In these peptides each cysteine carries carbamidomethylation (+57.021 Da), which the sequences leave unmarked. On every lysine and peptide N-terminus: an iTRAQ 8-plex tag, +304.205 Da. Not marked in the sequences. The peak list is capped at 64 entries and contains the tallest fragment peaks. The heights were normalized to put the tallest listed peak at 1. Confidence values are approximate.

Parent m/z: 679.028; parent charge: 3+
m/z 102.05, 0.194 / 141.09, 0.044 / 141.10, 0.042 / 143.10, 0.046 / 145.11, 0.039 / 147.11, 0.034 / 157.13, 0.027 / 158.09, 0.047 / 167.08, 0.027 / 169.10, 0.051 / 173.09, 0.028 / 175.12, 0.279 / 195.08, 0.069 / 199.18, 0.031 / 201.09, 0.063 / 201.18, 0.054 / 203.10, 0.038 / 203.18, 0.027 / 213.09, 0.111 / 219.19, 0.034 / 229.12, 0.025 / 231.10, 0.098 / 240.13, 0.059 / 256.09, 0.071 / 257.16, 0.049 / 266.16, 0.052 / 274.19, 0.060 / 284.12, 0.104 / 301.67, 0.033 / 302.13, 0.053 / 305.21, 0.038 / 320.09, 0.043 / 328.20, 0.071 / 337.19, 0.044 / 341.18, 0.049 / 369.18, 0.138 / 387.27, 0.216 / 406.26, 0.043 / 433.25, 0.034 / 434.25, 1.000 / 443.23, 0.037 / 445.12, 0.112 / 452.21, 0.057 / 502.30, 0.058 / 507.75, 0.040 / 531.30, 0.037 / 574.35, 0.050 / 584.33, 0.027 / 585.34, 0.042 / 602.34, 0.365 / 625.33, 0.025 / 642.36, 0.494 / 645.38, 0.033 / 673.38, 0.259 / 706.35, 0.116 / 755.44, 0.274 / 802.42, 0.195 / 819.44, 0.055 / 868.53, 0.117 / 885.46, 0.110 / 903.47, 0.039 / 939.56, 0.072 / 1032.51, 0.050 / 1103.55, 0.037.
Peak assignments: y1+ +R = 175.12 | y2+ +V = 274.19 | y3+ +L = 387.27 | y4+ +D = 502.30 | y6+ +GM[+15.9949] = 706.35 | y7+ +L = 819.44 | b1+ +E = 434.25 | b2+ +P = 531.30 | b3+ +A = 602.34 | b4+ +A = 673.38 | b5+ +E = 802.42 | b6+ +T = 903.47 | b7+ +E = 1032.51 | b8+ +A = 1103.55 | y1-NH3+ = 158.09 | y2-NH3+ = 257.16 | y5-CH4SO+ = 585.34 | y6-CH4SO+ = 642.36 | y7-CH4SO+ = 755.44 | y8-CH4SO+ = 868.53 | y9-CH4SO+ = 939.56 | b3-H2O+ = 584.33 | b6-H2O+ = 885.46 | a1+ = 406.26 | a3+ = 574.35 | a4+ = 645.38 | int PA-CO = 141.10 | int PA = 169.10 | int AE-CO = 173.09 | int AE = 201.09 | int ET-CO = 203.10 | int ET-H2O = 213.09 | int DL = 229.12 | int ET = 231.10 | int PAA = 240.13 | int AET-H2O = 284.12 | int AET = 302.13 | int GM[+15.9949]D = 320.09 | int PAAE = 369.18 | imm E = 102.05 | intact tag = 305.21
Proposed sequence: EPAAETEALLGM[+15.9949]DLVR, probability 0.99
Molecular formula: C80[13C]7H147N22[15N]O30S; Calculated mass: 2034.0610 Da; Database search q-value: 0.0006; Protein match: Secernin-1 (Scrn1, Q6AY84)

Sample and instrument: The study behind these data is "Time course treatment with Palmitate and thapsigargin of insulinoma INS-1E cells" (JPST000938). Species: Rattus rattus. Sample details: material: INS-1E insulinoma cells; strain: INS-1E. Protease for the digest: trypsin. Which instrument and fragmentation? LTQ Orbitrap Velos and HCD.